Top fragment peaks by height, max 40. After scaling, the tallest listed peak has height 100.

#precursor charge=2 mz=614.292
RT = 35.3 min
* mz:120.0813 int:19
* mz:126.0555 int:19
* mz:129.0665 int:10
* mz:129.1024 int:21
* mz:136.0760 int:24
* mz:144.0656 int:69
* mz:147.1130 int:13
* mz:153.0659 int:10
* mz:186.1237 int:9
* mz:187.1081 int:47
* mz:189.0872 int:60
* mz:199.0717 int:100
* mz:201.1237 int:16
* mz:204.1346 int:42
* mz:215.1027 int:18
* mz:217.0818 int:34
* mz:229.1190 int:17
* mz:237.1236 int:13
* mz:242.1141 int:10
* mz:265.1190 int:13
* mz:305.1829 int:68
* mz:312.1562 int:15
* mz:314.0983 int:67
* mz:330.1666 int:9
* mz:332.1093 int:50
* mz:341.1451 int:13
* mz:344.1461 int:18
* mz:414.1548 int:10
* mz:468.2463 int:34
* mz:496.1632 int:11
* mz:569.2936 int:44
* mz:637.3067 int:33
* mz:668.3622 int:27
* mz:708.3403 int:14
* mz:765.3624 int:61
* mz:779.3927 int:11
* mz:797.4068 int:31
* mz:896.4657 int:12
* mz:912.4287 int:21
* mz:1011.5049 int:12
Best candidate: DTDVEVTYTGK
Probability correct: 99%
Close rivals: none close
Modified residues: none | Bonds covered: 9 of 10 | Observed mass: 1226.569 Da | Order not fixed by the main ion series: D1-T2
Matched peaks:
| m/z | ion |
|---|---|
| 129.1024 | y1-18 |
| 136.0760 | immonium Y |
| 147.1130 | y1 |
| 186.1237 | y2-18 |
| 187.1081 | y2-17 |
| 189.0872 | a2 |
| 199.0717 | b2-18 |
| 201.1237 | int VT |
| 204.1346 | y2 |
| 215.1027 | int DV |
| 217.0818 | b2 |
| 229.1190 | int VE |
| 237.1236 | int TY-28 |
| 265.1190 | int TY |
| 305.1829 | y3 |
| 312.1562 | int EVT-18 |
| 314.0983 | b3-18 |
| 330.1666 | int EVT |
| 332.1093 | b3 |
| 344.1461 | int DVE |
| 468.2463 | y4 |
| 569.2936 | y5 |
| 668.3622 | y6 |
| 779.3927 | y7-18 |
| 797.4068 | y7 |
| 896.4657 | y8 |
| 1011.5049 | y9 |

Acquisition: Sample details: material: cell pellet. Cleaved with trypsin. The data come from Q Exactive.